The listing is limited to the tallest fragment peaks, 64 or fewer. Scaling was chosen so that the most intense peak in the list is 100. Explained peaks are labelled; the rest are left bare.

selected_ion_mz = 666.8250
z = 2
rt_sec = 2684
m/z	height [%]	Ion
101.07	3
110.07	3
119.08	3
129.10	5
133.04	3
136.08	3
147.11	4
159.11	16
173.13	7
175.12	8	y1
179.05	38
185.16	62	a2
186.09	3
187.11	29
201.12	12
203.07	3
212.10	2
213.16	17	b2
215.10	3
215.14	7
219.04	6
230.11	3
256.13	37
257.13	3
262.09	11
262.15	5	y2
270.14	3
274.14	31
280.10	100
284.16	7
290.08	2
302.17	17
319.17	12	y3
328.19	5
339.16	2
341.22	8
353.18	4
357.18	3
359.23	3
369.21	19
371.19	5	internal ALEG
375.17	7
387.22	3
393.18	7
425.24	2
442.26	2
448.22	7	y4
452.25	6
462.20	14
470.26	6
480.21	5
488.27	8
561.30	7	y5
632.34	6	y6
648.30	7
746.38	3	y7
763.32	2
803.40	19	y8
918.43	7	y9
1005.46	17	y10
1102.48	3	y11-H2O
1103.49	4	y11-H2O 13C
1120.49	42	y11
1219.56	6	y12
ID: IVDSDGNALEGSR [0.99]
Formula: C53H89N17O23; Calculated mass: 1331.6317 Da; Explained intensity: 32%; Cleavages seen: 12 of 12; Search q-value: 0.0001; From protein: Acyl-CoA dehydrogenase family member 11 (acdh-11, Q9XWZ2); Protein positions: 256-268; Species: Caenorhabditis elegans; Stretches of unproven order: none

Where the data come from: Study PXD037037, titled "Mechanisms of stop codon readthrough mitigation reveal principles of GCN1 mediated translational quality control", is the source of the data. Organisms in this study: Caenorhabditis elegans and Homo sapiens. Enzyme: trypsin. Instrument: Q Exactive HF; fragmentation: HCD.